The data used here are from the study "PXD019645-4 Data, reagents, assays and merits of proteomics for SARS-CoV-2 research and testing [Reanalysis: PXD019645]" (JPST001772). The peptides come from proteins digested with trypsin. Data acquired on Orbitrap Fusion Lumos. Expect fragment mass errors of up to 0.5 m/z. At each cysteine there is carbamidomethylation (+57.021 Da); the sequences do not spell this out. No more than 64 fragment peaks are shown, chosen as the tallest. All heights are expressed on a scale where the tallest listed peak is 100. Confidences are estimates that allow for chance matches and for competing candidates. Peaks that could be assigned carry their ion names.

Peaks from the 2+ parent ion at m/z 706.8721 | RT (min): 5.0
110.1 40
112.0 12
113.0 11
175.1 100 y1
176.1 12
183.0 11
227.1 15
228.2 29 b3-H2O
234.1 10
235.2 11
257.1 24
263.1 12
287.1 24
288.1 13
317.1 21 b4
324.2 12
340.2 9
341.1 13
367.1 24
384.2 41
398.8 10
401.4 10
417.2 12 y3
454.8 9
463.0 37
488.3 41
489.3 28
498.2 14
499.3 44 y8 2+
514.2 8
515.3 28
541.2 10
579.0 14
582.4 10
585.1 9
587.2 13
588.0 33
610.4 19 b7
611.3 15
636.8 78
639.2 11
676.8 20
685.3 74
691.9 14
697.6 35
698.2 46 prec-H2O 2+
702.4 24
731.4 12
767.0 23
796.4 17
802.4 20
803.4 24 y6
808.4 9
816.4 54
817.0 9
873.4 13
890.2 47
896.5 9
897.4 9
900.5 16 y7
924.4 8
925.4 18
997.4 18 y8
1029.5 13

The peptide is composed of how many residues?
It has 13 residues.

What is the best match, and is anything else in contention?
TSGAVPPKEEELR [99%]

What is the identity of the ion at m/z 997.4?
The identity of the m/z 997.4 peak is y8: the last 8 residues (PPKEEELR), charge 1+.

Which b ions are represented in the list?
b4 and b7.

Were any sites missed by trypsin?
Yes; the enzyme missed 1, after K8.